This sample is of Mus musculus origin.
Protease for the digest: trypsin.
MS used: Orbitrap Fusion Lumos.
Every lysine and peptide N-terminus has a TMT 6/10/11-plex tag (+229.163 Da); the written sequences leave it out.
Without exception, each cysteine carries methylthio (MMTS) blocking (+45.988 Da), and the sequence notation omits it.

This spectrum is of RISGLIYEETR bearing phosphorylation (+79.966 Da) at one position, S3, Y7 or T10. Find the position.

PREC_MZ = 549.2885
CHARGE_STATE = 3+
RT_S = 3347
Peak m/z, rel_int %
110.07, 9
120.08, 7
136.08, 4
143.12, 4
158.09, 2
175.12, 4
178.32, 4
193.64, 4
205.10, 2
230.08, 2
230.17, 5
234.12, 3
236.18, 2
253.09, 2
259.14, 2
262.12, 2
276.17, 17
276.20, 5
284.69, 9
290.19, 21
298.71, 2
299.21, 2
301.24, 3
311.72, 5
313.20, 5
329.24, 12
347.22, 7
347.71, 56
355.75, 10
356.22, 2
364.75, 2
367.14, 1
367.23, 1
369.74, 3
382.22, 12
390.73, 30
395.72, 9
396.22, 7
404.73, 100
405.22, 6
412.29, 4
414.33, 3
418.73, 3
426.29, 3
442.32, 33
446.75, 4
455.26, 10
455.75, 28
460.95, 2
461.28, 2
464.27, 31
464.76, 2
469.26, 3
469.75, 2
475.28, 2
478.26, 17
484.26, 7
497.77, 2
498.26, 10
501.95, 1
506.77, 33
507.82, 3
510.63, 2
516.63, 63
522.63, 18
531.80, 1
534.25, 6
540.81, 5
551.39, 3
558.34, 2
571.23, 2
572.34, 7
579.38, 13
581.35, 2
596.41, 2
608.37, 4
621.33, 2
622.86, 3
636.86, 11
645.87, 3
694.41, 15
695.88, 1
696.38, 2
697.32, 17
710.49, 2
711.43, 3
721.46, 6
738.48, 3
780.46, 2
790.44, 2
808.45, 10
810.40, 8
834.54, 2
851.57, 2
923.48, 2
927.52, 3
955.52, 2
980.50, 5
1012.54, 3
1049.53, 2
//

The answer is S3, corresponding to RIS[+79.9663]GLIYEETR. The fragment evidence, y5 at 697.32, y6 at 810.40 and y8 at 980.50, agrees with S3 but not with Y7. On the basis of y2 at 276.17, y5 at 697.32 and y6 at 810.40, the site that fits is S3, not T10.

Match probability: 0.99
Assignments:
516.63,prec-98^3+
276.17,y2
697.32,y5
636.86,b9-98^2+
284.69,b3-98^2+
810.40,y6
572.34,b8-98^2+
534.25,y4
230.17,intact tag
313.20,b4-98^2+
980.50,y8
175.12,y1
193.64,b1^2+
136.08,Y immonium
507.82,b7-98^2+
426.29,b6-98^2+
369.74,b5-98^2+
418.73,b5^2+
738.48,b5-98
475.28,b6^2+
923.48,y7
259.14,y2-17
851.57,b6-98
1049.53,y9-98
621.33,b8^2+
158.09,y1-17